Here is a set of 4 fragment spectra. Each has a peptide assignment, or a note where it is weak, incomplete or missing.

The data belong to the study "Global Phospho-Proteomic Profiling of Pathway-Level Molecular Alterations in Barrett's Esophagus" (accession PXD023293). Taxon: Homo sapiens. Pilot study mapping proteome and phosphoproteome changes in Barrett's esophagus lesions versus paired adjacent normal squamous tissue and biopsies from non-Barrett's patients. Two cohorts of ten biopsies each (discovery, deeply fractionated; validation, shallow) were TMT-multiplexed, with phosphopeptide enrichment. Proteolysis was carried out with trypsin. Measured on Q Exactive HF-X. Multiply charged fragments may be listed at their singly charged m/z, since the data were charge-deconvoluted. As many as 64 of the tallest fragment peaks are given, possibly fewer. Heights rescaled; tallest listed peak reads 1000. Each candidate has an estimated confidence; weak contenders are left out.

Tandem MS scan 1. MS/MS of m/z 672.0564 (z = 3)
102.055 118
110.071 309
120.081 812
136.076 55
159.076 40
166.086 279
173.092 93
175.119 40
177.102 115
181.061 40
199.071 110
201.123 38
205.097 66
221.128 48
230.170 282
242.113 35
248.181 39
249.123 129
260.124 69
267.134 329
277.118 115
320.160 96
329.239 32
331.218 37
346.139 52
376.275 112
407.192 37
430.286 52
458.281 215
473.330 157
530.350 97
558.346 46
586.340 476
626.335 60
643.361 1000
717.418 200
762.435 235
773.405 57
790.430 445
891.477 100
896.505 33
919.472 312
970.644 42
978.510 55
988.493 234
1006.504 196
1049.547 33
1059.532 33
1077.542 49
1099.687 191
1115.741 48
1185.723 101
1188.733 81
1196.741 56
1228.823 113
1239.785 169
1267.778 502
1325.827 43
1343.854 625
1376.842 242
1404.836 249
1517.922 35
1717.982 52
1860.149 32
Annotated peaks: {"y1": 166.086, "b1": 329.239, "b5": 970.644, "b6": 1099.687, "b7": 1196.741, "b8": 1267.778, "b9": 1404.836, "b10": 1517.922, "b12-H2O": 1717.982, "a8": 1239.785, "a9": 1376.842, "immonium E": 102.055, "immonium H": 110.071, "immonium F": 120.081, "intact tag": 230.170}
Best match: [+229.1629]-VVQGK[+229.1629]EPAHLMSLF
Conf.: very high, 99%

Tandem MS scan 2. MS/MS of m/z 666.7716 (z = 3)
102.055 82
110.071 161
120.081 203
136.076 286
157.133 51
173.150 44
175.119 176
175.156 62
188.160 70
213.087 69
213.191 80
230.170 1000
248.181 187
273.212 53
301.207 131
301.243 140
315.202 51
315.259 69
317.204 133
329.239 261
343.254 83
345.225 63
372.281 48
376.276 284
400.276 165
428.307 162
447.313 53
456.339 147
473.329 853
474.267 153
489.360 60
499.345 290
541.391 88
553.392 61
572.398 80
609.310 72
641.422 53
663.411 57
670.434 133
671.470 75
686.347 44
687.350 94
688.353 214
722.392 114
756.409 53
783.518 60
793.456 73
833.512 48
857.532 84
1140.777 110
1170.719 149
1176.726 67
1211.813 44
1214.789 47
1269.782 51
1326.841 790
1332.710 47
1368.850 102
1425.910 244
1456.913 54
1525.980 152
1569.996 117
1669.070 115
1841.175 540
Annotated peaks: {"y1": 376.276, "y2": 473.329, "y3": 572.398, "y4": 671.470, "y6": 857.532, "y7": 1214.789, "y9": 1456.913, "y10": 1569.996, "y11": 1669.070, "b1": 329.239, "b2": 428.307, "b3": 541.391, "b4": 670.434, "b5": 783.518, "b6": 1140.777, "b7": 1211.813, "b8": 1326.841, "b9": 1425.910, "a1": 301.243, "immonium E": 102.055, "intact tag": 230.170}
Best match: [+229.1629]-VVLELK[+229.1629]ADVVPK[+229.1629] isolated at M+1
Conf.: very high, 99%

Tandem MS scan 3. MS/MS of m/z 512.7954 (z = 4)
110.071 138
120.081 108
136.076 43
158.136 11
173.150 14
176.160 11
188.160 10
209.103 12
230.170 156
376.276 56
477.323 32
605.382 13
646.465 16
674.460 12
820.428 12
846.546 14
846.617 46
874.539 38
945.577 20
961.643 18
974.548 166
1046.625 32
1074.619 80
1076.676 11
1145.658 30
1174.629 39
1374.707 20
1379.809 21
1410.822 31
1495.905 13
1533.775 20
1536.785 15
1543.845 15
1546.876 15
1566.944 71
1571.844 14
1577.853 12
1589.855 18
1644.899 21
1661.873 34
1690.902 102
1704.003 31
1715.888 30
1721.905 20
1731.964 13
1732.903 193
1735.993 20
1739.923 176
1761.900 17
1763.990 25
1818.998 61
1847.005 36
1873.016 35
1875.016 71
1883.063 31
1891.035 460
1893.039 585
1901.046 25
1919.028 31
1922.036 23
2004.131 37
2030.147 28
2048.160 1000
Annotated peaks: none made
Best match: unassigned

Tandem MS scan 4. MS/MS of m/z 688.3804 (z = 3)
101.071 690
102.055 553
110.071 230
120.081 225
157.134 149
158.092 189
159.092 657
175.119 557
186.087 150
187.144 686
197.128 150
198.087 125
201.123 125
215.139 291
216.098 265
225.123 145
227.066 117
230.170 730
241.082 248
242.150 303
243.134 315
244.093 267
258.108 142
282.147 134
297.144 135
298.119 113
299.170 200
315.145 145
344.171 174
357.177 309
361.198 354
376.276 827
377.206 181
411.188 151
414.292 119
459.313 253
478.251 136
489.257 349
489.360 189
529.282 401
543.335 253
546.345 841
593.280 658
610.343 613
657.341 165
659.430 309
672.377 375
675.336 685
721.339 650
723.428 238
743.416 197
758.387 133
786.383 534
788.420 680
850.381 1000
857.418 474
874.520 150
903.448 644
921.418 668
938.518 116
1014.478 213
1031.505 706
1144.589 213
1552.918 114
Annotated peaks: {"y1": 376.276, "y3": 610.343, "y4": 723.428, "y6": 938.518, "b2": 215.139, "y2-CH4SO": 459.313, "y3-CH4SO": 546.345, "y4-CH4SO": 659.430, "y6-CH4SO": 874.520, "b2-H2O": 197.128, "a2": 187.144, "immonium Q": 101.071, "immonium E": 102.055, "intact tag": 230.170}
Best match: TLQGLEIELQSQLSM[+15.9949]K[+229.1629]
Conf.: moderate, 65%
Alternatives: TIQGLEIELQSQLSM[+15.9949]K[+229.1629] (very low, 20%)
I/L variants: identical fragment masses.